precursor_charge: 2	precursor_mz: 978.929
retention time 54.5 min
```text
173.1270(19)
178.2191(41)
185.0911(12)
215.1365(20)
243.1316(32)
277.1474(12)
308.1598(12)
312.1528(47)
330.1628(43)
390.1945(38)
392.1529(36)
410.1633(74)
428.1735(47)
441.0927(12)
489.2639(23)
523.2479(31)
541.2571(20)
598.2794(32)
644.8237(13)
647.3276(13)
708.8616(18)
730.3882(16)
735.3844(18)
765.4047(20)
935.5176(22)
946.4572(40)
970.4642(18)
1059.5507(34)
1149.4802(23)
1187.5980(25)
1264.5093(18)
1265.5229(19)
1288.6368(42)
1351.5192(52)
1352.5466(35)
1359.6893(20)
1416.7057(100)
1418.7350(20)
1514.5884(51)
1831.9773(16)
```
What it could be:
* LESLYSDEEDESAVGADK (strong)
Mods: none
Elemental formula: C81H125N19O37
Calculated monoisotopic mass: 1955.8484 Da
Matched intensity: 28%
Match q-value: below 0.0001
Observed mass: 1955.843 Da
Fragment annotation: 390.1945 -> y4; 489.2639 -> y5; 647.3276 -> y7; 1149.4802 -> y11; 1264.5093 -> y12; 1514.5884 -> y14; 243.1316 -> b2; 330.1628 -> b3; 312.1528 -> b3-H2O; 215.1365 -> a2; 1265.5229 -> y12 M+1

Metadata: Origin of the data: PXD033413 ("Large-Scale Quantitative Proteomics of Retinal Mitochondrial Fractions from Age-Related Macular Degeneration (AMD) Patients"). Source species: Homo sapiens. Recorded for this sample: material: retinal pigment epithelium, organelle-enriched fraction; clinical group: early AMD (Minnesota Grading System stage 2). The proteins had been digested by trypsin. Spectrometer: Orbitrap Fusion Lumos.